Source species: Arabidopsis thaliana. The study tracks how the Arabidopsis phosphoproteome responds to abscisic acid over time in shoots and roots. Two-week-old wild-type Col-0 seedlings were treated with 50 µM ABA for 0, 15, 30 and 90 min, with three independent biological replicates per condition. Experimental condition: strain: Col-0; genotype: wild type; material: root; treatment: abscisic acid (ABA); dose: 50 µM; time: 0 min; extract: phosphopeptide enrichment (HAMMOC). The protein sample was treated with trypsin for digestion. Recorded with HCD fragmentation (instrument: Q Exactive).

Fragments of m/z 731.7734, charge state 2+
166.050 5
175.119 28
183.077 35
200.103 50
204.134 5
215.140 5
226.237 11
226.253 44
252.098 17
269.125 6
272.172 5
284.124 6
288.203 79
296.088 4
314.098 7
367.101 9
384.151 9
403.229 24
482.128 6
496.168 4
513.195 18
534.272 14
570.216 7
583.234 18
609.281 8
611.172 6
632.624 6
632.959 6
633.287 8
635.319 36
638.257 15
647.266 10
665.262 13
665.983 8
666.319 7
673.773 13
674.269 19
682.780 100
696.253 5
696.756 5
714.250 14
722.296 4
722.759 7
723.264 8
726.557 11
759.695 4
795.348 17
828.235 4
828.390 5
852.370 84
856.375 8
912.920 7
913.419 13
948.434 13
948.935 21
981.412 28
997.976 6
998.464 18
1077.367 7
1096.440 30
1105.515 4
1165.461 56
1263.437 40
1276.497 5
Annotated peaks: 175.119 is y(1), 288.203 is y(2), 403.229 is y(3), 534.272 is y(4), 635.319 is y(5), 795.348 is y(6), 852.370 is y(7), 981.412 is y(8), 1096.440 is y(9), 1263.437 is y(10), 696.253 is y(11)^2, 200.103 is b(2), 367.101 is b(3), 482.128 is b(4), 611.172 is b(5), 1165.461 is y(10)-98, 583.234 is y(10)-98^2, 647.266 is y(11)-98^2, 183.077 is b(2)-17, 269.125 is b(3)-98, 384.151 is b(4)-98, 513.195 is b(5)-98, 570.216 is b(6)-98, 1077.367 is b(10)-98, 682.780 is p-98^2, 722.759 is p-18^2, 723.264 is p-17^2, 696.756 is y(11)^2 iso1
First choice: AQS(ph)DEGC(cam)TMDLR, 0.99
Mods: phosphorylation on S3 and carbamidomethylation on C7
Formula: C52H88N17O26PS2
Monoisotopic mass: 1461.5265 Da
Precursor error: +3.9 ppm
Share of listed intensity explained: 68%
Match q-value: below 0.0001